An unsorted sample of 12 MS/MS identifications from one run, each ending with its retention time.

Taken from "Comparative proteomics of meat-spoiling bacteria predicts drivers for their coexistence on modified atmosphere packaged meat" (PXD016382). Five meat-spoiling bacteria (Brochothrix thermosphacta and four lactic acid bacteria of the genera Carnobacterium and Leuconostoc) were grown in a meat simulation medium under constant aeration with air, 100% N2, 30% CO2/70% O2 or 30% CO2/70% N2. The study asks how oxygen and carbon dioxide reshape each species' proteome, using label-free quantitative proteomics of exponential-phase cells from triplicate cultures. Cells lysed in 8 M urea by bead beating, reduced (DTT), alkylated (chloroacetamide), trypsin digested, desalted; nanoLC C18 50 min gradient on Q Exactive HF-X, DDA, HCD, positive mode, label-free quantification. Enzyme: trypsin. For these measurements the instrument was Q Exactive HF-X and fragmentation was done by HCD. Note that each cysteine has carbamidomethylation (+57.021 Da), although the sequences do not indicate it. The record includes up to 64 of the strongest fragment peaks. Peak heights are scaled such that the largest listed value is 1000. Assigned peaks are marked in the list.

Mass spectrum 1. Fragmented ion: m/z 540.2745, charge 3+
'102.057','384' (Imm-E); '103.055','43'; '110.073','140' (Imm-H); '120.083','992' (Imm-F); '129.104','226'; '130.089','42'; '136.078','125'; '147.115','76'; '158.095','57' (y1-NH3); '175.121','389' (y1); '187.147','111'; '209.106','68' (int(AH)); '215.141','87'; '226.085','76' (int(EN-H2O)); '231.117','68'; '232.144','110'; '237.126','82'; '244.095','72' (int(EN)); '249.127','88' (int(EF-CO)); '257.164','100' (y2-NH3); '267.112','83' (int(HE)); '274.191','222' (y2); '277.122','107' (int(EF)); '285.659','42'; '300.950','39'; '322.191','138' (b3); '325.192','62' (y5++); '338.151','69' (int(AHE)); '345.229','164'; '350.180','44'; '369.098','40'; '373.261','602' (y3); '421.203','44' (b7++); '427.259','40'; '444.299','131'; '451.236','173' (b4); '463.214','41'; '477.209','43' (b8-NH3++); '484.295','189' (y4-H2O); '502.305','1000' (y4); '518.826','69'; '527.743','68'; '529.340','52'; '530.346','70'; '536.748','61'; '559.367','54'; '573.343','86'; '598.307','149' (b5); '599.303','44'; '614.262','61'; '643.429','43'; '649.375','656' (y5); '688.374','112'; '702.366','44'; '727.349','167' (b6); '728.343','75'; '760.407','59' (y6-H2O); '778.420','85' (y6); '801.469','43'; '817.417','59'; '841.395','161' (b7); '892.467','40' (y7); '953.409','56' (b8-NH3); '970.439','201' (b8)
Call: IAHEFENEFEVVR
Confidence: 99%
Elution time: 45.7 minutes

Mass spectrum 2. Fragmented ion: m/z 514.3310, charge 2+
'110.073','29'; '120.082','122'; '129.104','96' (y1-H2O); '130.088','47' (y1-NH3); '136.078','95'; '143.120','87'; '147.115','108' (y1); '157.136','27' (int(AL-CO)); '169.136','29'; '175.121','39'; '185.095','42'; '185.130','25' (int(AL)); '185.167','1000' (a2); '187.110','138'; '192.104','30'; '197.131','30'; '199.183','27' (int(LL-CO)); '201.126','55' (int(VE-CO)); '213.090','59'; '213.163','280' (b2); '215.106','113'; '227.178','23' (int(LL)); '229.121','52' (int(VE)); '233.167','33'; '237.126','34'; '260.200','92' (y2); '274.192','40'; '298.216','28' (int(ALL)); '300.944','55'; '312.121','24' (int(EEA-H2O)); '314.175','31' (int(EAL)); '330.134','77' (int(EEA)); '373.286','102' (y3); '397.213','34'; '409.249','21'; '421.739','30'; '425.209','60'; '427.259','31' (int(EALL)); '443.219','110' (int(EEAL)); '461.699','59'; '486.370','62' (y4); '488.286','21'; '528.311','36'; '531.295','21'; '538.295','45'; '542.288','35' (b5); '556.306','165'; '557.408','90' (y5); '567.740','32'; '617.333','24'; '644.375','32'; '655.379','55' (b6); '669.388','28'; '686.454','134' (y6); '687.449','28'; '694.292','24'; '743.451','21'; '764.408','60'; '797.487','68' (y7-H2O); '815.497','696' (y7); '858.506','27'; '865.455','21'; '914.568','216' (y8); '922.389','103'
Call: IVEEALLIK
Confidence: 99%
Elution time: 49.7 minutes

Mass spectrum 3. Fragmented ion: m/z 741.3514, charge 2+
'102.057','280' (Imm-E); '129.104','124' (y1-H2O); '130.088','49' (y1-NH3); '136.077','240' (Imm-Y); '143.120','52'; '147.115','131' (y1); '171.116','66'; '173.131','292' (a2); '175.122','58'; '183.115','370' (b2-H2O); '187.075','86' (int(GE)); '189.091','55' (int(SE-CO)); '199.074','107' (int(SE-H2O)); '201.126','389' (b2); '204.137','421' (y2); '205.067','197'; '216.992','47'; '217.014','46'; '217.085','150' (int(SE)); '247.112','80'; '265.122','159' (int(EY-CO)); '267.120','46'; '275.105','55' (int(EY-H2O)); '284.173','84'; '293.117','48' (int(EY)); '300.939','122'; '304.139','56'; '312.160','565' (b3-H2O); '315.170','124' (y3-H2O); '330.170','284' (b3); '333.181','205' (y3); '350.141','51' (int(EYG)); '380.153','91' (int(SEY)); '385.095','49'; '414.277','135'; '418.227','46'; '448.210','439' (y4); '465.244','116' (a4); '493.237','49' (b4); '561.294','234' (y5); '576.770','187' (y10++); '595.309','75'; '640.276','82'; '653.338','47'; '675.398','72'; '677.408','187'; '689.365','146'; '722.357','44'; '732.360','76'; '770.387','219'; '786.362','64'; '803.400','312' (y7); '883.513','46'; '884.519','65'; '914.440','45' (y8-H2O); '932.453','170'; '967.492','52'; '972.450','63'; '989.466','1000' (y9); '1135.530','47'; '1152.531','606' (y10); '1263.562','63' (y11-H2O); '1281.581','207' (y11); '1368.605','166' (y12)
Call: LSEYGENQLDEGK
Confidence: 99%
Elution time: 35.2 minutes

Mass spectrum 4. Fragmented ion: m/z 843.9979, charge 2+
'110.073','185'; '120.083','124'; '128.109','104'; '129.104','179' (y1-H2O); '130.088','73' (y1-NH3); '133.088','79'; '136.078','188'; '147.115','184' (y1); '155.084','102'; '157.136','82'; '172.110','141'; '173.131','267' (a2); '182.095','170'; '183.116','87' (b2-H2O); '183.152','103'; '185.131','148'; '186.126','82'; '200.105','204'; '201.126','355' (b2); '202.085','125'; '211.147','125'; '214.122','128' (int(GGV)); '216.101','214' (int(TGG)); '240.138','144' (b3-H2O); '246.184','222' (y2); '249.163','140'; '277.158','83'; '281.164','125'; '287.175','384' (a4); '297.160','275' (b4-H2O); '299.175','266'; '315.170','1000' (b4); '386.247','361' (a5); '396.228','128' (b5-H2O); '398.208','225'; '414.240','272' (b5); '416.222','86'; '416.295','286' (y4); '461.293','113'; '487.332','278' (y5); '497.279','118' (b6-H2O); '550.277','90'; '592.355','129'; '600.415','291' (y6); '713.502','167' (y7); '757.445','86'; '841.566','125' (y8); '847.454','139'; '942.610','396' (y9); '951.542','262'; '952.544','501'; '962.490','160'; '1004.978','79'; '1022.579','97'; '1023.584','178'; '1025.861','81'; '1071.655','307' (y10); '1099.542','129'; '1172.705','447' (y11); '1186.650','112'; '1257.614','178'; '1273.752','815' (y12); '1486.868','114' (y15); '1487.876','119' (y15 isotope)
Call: VTGGVTTETQILAGIVK
Confidence: 99%
Likely co-fragmented peptide: LANSDYAPYVGQLFK [z=2] - b2 185.131, b3 299.175, y5 592.355, y8 951.542, y9 1022.579
Elution time: 56.8 minutes

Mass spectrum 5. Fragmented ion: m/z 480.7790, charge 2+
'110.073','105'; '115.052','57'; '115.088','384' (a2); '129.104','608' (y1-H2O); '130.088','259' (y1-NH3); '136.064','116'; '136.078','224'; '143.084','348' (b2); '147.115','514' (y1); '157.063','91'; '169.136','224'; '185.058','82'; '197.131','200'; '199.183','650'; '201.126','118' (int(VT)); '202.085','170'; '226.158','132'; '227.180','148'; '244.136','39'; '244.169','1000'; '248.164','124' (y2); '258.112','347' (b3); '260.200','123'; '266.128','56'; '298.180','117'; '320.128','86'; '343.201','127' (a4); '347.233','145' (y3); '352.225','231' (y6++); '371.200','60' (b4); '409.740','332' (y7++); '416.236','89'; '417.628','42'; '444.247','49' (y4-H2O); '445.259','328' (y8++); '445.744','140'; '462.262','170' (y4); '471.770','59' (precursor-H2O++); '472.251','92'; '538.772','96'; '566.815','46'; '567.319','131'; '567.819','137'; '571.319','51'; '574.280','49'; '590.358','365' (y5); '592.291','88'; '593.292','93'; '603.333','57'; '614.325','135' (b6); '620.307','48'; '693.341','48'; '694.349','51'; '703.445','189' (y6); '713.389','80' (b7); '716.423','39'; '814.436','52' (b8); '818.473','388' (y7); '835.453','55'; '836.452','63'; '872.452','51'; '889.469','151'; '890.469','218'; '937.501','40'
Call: AADIKDVTK
Confidence: 99%
Elution time: 26.7 minutes

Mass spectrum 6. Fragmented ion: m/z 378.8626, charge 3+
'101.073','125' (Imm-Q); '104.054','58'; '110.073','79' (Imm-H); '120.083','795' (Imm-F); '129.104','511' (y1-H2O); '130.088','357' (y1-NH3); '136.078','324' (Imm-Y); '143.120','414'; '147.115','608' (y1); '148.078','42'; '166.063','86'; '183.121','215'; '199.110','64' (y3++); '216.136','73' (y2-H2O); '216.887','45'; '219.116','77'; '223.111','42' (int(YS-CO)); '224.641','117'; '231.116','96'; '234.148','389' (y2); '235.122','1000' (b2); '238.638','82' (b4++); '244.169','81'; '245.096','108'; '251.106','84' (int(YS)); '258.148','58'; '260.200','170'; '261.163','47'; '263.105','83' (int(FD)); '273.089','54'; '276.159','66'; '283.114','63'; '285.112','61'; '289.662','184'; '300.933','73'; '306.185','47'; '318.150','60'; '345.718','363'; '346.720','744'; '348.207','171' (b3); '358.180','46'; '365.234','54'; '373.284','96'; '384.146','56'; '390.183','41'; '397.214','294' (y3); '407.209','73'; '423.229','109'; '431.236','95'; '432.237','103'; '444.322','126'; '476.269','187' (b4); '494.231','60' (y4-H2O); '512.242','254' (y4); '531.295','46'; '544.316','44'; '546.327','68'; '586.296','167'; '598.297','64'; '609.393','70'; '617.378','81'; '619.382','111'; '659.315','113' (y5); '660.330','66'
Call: PHIQFDYSK
Confidence: 99%
Elution time: 37.2 minutes

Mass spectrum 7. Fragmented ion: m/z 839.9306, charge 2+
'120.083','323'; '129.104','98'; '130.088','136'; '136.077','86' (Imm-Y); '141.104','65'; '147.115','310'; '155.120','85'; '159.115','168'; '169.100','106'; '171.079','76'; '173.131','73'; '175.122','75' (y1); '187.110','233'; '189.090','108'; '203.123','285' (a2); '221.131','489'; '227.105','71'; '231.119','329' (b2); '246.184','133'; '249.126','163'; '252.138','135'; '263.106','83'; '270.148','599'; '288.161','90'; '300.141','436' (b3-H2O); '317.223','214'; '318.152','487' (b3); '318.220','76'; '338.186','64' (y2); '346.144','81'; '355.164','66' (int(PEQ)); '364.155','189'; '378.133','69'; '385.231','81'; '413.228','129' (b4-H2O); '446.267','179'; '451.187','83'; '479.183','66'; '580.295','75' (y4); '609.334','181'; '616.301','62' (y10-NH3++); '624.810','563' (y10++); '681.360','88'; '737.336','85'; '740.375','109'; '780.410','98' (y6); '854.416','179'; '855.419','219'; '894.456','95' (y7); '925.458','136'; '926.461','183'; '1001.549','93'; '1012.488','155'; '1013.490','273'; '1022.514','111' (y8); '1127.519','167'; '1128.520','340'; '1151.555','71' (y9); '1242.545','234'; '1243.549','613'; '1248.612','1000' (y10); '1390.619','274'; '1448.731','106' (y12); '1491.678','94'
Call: VMSLPEQNSLNQYR
Confidence: 99%
Likely co-fragmented peptide: VSTFDDSANMYEAVK [z=2] - y1 147.115, b2 187.110, y2 246.184, b3 288.161, y3 317.223, y4 446.267, y5 609.334, y6 740.375, y7 854.416, y8 925.458, y9 1012.488, y10 1127.519, y11 1242.545
Elution time: 45.4 minutes

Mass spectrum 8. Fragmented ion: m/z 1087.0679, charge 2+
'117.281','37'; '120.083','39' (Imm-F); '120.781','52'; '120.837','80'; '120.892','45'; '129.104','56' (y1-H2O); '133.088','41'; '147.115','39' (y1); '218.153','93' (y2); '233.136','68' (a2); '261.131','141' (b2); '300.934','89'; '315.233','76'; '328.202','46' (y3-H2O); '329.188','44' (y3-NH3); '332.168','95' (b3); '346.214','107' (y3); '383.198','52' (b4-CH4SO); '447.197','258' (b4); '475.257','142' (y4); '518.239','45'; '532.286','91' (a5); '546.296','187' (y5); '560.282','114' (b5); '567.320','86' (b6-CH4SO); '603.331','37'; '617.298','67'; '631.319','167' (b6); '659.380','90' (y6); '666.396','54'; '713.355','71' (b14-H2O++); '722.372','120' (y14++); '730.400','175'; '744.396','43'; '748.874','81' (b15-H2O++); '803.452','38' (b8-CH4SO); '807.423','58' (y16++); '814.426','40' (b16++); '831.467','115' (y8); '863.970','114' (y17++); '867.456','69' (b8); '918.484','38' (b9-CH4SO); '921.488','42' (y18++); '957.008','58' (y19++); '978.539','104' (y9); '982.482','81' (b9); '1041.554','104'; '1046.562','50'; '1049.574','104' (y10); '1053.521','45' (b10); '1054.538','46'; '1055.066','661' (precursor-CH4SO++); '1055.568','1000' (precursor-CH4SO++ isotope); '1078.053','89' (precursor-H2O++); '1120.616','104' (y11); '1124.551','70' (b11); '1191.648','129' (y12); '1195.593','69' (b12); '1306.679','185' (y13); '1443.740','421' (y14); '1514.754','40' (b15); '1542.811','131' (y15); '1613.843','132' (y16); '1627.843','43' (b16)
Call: M[Oxidation]LADIAVHDAAAFTALAEQAK
Confidence: 99%
Elution time: 60.0 minutes

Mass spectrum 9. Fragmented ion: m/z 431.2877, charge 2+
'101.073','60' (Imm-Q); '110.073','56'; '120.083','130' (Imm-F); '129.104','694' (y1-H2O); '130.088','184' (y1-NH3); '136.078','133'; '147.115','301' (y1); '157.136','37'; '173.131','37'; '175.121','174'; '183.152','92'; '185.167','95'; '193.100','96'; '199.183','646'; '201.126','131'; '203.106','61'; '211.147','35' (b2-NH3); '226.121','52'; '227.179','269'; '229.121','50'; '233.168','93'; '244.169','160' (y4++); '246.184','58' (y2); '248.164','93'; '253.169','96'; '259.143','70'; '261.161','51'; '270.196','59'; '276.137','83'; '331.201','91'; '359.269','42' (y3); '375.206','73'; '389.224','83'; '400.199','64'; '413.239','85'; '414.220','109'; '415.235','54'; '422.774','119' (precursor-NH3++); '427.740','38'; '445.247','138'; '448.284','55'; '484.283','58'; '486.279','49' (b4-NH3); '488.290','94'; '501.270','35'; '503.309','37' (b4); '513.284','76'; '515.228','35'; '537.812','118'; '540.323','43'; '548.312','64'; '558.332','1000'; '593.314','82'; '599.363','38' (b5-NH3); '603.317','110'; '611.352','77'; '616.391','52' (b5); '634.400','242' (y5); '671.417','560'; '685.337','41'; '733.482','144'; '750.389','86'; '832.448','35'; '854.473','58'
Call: KVFQIVK
Confidence: 99%
Elution time: 35.6 minutes

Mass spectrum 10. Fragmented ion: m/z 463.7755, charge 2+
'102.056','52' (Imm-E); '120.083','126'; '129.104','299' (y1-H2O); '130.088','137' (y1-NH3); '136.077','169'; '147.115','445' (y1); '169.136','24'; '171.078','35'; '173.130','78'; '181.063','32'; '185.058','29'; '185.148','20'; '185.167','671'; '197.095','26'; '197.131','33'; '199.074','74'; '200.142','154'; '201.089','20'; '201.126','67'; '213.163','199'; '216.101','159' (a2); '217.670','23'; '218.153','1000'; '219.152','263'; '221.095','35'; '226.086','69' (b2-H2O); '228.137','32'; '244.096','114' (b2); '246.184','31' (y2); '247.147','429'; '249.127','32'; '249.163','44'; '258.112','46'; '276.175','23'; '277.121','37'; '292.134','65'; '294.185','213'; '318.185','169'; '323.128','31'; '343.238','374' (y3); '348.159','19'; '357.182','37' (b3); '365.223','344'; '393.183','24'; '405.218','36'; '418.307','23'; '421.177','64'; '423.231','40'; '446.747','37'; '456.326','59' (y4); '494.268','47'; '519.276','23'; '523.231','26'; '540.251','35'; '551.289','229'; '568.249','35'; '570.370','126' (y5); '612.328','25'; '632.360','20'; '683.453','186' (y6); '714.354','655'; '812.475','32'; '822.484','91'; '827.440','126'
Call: NELNIPVK
Confidence: 99%
Elution time: 41.7 minutes

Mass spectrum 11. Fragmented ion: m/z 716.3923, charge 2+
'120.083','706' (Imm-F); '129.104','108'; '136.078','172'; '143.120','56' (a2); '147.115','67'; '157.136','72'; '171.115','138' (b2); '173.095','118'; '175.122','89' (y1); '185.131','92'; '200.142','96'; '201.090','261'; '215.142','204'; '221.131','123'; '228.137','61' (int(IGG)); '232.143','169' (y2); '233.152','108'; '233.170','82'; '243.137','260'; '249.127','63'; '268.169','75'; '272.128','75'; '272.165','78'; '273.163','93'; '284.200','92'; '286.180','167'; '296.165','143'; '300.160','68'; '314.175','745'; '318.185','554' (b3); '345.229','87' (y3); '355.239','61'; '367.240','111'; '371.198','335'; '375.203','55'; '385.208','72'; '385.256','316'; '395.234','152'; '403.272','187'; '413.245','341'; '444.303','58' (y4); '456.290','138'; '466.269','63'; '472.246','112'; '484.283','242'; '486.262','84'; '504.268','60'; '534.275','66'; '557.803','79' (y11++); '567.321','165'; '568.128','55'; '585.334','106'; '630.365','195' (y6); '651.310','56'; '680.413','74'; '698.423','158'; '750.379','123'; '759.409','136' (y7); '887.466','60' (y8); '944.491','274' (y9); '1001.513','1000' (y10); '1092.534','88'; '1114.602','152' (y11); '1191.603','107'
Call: LGFIGGQEGEVIGR
Confidence: 99%
Likely co-fragmented peptide: IEVDNIVM[Oxidation]EEVK [z=2] - y1 147.115, b2 243.137, y5 651.310, y6 750.379, y9 1092.534, y10 1191.603
Elution time: 51.7 minutes

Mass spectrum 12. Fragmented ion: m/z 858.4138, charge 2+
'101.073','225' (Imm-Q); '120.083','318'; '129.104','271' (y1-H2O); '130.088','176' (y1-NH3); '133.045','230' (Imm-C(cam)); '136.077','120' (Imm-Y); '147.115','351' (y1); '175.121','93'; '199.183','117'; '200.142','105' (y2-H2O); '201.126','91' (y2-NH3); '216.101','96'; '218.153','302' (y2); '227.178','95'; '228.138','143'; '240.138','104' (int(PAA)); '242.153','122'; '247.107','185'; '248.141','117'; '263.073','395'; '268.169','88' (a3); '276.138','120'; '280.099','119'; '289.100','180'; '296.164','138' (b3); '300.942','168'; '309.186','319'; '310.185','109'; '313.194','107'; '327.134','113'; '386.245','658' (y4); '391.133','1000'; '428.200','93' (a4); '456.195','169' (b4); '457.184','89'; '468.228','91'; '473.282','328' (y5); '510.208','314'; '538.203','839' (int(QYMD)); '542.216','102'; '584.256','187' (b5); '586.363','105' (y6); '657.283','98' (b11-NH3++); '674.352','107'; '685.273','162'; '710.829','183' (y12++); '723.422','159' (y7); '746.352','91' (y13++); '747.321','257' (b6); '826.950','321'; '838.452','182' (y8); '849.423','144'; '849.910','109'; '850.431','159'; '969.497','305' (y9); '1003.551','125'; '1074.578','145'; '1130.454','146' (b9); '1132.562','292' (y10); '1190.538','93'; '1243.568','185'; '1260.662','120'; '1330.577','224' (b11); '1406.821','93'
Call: [Gln->pyro-Glu]-QLACQYMDHLSPAAK
Confidence: 99%
Elution time: 50.0 minutes